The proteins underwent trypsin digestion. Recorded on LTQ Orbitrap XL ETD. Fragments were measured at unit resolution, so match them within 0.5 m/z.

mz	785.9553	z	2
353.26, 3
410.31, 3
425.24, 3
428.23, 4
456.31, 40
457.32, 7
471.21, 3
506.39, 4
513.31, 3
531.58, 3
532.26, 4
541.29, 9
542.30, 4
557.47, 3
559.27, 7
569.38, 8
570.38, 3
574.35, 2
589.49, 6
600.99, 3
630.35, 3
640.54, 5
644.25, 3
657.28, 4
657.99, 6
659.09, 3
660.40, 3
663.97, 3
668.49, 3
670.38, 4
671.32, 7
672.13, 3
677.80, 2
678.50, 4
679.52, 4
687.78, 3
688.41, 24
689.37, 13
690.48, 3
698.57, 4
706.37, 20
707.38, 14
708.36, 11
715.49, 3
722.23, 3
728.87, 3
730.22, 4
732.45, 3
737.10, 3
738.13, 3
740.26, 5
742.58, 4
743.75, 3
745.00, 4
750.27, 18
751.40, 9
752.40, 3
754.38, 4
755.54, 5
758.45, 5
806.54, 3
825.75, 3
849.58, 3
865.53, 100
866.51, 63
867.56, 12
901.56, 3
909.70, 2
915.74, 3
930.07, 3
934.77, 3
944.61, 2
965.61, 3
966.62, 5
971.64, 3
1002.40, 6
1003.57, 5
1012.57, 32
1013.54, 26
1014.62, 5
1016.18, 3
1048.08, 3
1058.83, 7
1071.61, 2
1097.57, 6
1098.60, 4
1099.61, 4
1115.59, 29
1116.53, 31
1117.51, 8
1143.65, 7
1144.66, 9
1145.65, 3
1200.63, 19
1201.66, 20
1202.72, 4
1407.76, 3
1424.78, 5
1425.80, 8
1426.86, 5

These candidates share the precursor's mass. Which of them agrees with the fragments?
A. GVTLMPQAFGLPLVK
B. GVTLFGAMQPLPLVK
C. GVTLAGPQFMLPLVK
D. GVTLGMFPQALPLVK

Answer: D
Ion types: b and y; matched: 9 for A, 9 for B, 9 for C and 17 for D.

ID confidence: 99%
Peak labels: b4-H2O = 353.26, b5-H2O = 410.31, b5 = 428.23, y4 = 456.31, y4 13C = 457.32, b6-H2O = 541.29, b6 = 559.27, y5 = 569.38, y5 13C = 570.38, y6 = 640.54, b7-H2O = 688.41, b7-H2O 13C = 689.37, b7 = 706.37, y8 = 865.53, y8 13C = 866.51, b10 = 1002.40, y9 = 1012.57, y9 13C = 1013.54, b11-H2O = 1097.57, b11 = 1115.59, y10 = 1143.65, y11 = 1200.63, b14-NH3 = 1407.76, b14 = 1424.78